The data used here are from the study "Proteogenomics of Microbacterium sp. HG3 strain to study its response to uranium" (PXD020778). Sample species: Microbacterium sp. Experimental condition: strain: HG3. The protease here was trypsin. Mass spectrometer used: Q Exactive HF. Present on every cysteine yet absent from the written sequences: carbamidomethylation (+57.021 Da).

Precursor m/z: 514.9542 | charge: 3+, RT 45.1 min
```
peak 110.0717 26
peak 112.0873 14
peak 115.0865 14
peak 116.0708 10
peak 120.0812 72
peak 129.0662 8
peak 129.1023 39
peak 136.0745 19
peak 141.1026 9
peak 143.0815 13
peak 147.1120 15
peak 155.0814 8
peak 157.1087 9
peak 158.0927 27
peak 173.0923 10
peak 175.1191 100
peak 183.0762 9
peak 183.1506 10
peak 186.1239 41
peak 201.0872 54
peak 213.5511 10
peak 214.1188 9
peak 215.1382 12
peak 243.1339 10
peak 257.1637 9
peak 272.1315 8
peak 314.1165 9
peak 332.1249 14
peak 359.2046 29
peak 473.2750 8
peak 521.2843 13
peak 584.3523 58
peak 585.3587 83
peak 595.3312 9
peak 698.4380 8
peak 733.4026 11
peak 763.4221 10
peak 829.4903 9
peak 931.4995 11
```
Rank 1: RDALRPALEAAGFR
Probability: 0.90
Error: -1.2 ppm
Intensity explained: 31%
Observed mass: 1541.841 Da
Stretches of unproven order: R1-D2, A3-R5, P6-E9, A10-F13
What each peak is: 112.09 -> immonium R-NH3; 120.08 -> immonium F; 157.11 -> y1-H2O; 158.09 -> y1-NH3; 175.12 -> y1; 272.13 -> b2; 521.28 -> y5; 595.33 -> b5-NH3; 931.50 -> y9